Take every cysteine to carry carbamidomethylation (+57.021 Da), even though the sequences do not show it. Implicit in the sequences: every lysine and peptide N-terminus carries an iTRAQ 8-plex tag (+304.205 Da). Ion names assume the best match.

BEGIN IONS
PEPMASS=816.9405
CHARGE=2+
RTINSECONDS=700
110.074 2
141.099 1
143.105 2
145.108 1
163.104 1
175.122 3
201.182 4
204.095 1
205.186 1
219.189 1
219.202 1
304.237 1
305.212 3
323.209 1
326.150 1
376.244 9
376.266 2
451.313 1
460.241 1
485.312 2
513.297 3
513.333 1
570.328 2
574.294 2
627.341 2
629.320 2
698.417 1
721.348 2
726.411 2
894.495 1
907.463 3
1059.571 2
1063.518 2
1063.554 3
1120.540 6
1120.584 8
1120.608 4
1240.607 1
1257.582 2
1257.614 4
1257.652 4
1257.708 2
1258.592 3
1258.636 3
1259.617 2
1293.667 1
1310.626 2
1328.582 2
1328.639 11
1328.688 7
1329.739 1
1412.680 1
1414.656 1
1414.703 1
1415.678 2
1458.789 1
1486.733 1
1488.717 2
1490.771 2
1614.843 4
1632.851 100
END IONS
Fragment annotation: 175.122 [y1] | 574.294 [y6] | 907.463 [y9] | 1063.554 [y11] | 1120.584 [y12] | 1257.652 [y13] | 629.320 [y13^2+] | 376.244 [b1] | 570.328 [b3] | 627.341 [b4] | 726.411 [b5] | 1059.571 [b8] | 1329.739 [b12] | 1458.789 [b13] | 1240.607 [y13-17] | 894.495 [b7-18] | 485.312 [a2] | 110.074 [H immonium] | 305.212 [tag ion]
Possible sequences:
1. AHGGVSVFGGVGER, probability 0.99
Mods: only the fixed ones; Chemical formula: C64[13C]7H113N22[15N]O21; Theoretical neutral mass: 1631.8687 Da; Matched intensity: 21%; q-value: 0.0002; Neutral mass: 1631.866 Da; Order not fixed by the main ion series: S6-F8, G9-G12

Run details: Sample organism: Arachis hypogaea. Proteins were digested with trypsin. Run on TripleTOF 5600.